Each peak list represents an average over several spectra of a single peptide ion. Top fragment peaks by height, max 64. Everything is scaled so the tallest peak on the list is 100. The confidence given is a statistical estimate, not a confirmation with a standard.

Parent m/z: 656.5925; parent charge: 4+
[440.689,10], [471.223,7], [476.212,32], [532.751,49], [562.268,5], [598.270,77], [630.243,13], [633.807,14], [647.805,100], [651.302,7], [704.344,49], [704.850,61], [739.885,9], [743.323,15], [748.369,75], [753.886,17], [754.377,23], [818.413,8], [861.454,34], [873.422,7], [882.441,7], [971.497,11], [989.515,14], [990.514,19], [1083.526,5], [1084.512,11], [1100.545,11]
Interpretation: RQDDDLHALMVLVQQIVSFHMK (confidence 99%)
Formula: C115H187N33O33S2
Theoretical neutral mass: 2622.3410 Da
Matched intensity: 88%
Bond coverage: 13 of 21
Labelled peaks: 440.689 -> b7^2, 471.223 -> internal VSFH, 476.212 -> b8^2, 532.751 -> b9^2, 562.268 -> y4, 598.270 -> b10^2, 630.243 -> b5, 647.805 -> b11^2, 704.344 -> b12^2, 704.850 -> b12^2 iso1, 743.323 -> b6, 748.369 -> y6, 753.886 -> b13^2, 754.377 -> b13^2 iso1, 861.454 -> y7, 873.422 -> b15-17^2, 971.497 -> y8-18, 989.515 -> y8, 1100.545 -> y9-17

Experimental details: The specimen is from Zea mays. Fragmented using CID.